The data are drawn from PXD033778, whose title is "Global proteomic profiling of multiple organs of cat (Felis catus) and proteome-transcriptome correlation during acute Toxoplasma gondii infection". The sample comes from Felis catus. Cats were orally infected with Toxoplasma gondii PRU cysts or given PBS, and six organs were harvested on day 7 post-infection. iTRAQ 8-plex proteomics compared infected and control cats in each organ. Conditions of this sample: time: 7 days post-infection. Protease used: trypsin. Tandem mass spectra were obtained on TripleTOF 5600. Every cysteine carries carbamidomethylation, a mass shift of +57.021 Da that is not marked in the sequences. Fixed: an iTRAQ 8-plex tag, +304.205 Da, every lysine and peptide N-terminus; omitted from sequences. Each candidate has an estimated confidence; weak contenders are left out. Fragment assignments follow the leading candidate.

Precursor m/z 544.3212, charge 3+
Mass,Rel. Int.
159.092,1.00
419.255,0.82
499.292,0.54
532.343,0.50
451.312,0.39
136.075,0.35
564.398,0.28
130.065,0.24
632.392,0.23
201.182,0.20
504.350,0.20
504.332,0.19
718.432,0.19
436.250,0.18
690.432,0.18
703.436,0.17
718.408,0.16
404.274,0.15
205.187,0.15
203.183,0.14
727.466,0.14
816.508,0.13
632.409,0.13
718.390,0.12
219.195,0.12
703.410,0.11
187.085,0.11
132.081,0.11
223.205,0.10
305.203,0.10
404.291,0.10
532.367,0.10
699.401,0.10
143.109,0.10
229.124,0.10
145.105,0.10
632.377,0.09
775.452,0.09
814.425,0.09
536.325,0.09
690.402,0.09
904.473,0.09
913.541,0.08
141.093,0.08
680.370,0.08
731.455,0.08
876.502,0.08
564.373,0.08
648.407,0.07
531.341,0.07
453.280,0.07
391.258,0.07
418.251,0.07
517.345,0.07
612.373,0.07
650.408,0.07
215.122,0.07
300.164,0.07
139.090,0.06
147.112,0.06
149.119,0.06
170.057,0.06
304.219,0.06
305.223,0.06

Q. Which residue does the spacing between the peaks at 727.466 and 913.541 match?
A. gap=186.075; residue=tryptophan (W); residue mass=186.079

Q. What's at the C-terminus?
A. It is lysine (K).

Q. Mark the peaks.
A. 451.312 is y1 +K; 564.398 is y2 +L; 727.466 is y3 +Y; 913.541 is y4 +W; 419.255 is b1 +N; 532.343 is b2 +L; 718.408 is b3 +W; 391.258 is a1; 504.350 is a2; 690.432 is a3; 136.075 is Y immonium; 159.092 is W immonium

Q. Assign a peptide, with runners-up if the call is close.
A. NLWWYLK (confident, 99%)

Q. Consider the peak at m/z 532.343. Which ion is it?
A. That peak, m/z 532.343, is b2: the first 2 residues (NL), charge 1+.

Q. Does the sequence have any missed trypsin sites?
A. The peptide contains none.

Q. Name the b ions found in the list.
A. b1, b2 and b3.